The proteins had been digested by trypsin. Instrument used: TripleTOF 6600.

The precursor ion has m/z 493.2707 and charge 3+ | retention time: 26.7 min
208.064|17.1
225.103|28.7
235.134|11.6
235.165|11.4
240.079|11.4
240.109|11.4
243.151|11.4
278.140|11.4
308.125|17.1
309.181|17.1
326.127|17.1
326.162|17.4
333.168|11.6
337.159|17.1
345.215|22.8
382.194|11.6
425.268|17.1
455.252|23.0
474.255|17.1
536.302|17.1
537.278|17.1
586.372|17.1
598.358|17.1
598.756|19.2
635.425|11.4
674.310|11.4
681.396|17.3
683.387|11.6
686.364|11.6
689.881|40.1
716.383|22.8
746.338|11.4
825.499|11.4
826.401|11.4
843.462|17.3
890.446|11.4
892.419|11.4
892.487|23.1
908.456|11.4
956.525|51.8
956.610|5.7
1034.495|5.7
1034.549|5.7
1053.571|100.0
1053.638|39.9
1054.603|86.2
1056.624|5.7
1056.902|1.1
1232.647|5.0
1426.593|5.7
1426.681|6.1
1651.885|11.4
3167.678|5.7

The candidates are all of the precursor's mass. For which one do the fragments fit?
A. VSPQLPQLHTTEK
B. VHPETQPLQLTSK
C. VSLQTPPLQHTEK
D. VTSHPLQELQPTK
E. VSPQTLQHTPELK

Pick D, VTSHPLQELQPTK.

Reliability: high
Peak assignments:
309.18	b6-H2O++
345.22	y3+
382.19	b7++
455.25	y4-H2O+
586.37	y5+
689.88	y12++
826.40	y7-NH3+
843.46	y7+
892.42	b8+
956.53	y8+
1053.57	y9+